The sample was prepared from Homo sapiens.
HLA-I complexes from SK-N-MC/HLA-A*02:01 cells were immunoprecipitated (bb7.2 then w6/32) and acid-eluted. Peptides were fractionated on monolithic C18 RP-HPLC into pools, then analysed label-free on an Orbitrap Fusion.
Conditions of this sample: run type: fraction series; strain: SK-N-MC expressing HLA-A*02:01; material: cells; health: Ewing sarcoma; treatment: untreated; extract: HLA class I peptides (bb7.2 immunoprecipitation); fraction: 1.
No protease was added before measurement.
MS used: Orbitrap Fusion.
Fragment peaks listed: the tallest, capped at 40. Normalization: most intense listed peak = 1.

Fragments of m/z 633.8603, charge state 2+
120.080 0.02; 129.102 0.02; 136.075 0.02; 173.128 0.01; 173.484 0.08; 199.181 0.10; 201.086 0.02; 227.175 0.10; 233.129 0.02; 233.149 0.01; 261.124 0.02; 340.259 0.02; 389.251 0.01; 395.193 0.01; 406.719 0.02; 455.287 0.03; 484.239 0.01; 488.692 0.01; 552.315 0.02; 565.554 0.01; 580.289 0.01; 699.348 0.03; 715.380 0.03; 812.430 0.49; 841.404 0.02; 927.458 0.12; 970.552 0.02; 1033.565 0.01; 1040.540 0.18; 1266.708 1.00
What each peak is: 1266.708 is p | 812.430 is y(6) | 1040.540 is y(8) | 927.458 is y(7) | 227.175 is b(2) | 199.181 is a(2) | 455.287 is b(4) | 715.380 is y(5) | 136.075 is immonium Y | 552.315 is y(4) | 340.259 is b(3) | 406.719 is y(6)^2 | 233.129 is int PY-CO | 261.124 is int PY | 233.149 is y(2) | 580.289 is int PYYR | 389.251 is y(3)
Proposed peptides:
- LLLDPYYRTI (prob. 50%)
- ILLDPYYRTL (prob. 50%)
Measured neutral mass: 1265.706 Da